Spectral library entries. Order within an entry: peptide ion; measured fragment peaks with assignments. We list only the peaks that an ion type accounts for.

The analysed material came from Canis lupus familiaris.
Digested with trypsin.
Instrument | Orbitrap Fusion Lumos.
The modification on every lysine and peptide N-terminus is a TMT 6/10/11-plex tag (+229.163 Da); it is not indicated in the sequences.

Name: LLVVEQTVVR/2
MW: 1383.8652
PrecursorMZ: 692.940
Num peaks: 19
158.092 90 y1-NH3
175.119 525 y1
230.170 999 whole tag
274.187 115 y2
315.259 380 a1
343.254 767 b1
357.178 96 int VEQ
456.339 474 b2
555.408 473 b3
602.362 253 y5
654.476 417 b4
731.399 158 y6
783.520 410 b5
830.475 305 y7
911.575 231 b6
929.545 405 y8
994.613 124 b7-H2O
1012.625 222 b7
1042.628 697 y9
Reliability: 99%

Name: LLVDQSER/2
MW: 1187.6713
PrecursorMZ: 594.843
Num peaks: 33
102.055 40 E immonium
112.087 33 R-NH3 immonium
158.092 152 y1-NH3
175.118 583 y1
217.081 58 int SE
230.169 771 whole tag
244.093 45 int DQ
287.135 98 y2-NH3
304.161 60 y2
315.259 260 a1
328.186 51 int LVD
343.254 486 b1
374.166 87 y3-NH3
391.192 65 y3
428.343 61 a2
456.338 483 b2
501.240 142 y4-H2O
519.252 999 y4
527.412 64 a3
555.405 359 b3
585.834 68 precursor-H2O 2+
634.279 122 y5
670.433 862 b4
733.346 153 y6
770.498 46 a5
798.491 171 b5
846.431 364 y7
857.533 71 a6
867.509 56 b6-H2O
885.523 109 b6
986.570 64 a7
996.553 49 b7-H2O
1014.561 97 b7
Reliability: 99%

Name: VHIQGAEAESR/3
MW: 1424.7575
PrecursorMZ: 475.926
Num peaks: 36
101.071 35 Q immonium
102.055 18 E immonium
110.071 75 H immonium
112.087 13 R-NH3 immonium
158.093 48 y1-NH3
173.092 14 int AE-CO
175.119 172 y1
201.087 47 int AE
230.171 217 whole tag
240.098 13 int GAE-H2O
245.125 47 y2-NH3
258.109 23 int GAE
262.151 205 y2
272.124 17 int AEA
301.244 130 a1
329.146 21 int GAEA
329.239 419 b1
374.222 13 b5-NH3 2+
391.194 40 y3
438.303 152 a2
445.204 13 y4-NH3
462.232 150 y4
466.298 999 b2
482.775 15 b7 2+
551.387 33 a3
573.264 42 y5-H2O
579.382 101 b3
591.275 80 y5
662.312 58 y6
701.324 22 y7-H2O
707.442 56 b4
719.333 315 y7
764.464 95 b5
829.382 66 y8-H2O
830.366 160 y8-NH3
847.391 115 y8
Reliability: 99%

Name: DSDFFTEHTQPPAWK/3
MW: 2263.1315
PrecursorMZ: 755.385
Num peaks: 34
110.071 326 H immonium
120.080 88 F immonium
159.092 34 W immonium
169.097 53 int PA
230.170 376 whole tag
267.109 41 int EH
345.197 45 b1
349.163 41 int HTQ-H2O
365.726 125 y4 2+
367.173 52 int HTQ
376.276 340 y1
452.230 32 int PPAW
547.256 361 b3
562.355 263 y2
633.394 220 y3
666.329 33 a4
694.325 299 b4
710.323 50 b10-H2O 2+
730.446 583 y4
749.377 33 precursor-H2O 3+
813.399 113 a5
827.499 999 y5
841.396 282 b5
914.450 40 a6
924.429 142 b6-H2O
938.531 88 y6-NH3
942.443 206 b6
1043.492 122 a7
1053.476 152 b7-H2O
1071.486 609 b7
1180.550 33 a8
1208.544 193 b8
1291.582 223 b9-H2O
1437.647 41 b10
Reliability: 99%

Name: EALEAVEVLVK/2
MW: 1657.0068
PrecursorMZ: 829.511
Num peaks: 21
230.170 999 whole tag
331.218 217 a1
359.213 519 b1
376.276 963 y1
430.251 487 b2
475.344 295 y2
543.335 595 b3
588.428 425 y3
644.380 180 a4
672.376 915 b4
687.497 375 y4
743.414 800 b5
816.538 268 y5
842.483 435 b6
915.615 211 y6
971.524 893 b7
986.649 290 y7
1070.594 579 b8
1183.685 411 b9
1228.777 180 y9
1299.812 202 y10
Reliability: 99%

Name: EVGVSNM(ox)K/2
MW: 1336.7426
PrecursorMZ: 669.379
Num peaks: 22
230.170 999 whole tag
331.218 239 a1
359.213 811 b1
376.276 294 y1
430.286 305 a2
458.282 397 b2
459.313 150 y2-CH4SO
515.304 438 b3
573.355 116 y3-CH4SO
586.378 225 a4
614.373 445 b4
660.388 527 y4-CH4SO
673.408 97 a5
701.404 173 b5
724.387 96 y4
759.459 128 y5-CH4SO
787.452 344 a6
815.447 306 b6
816.478 546 y6-CH4SO
880.478 89 y6
898.490 116 b7-CH4SO
915.544 455 y7-CH4SO
Reliability: 99%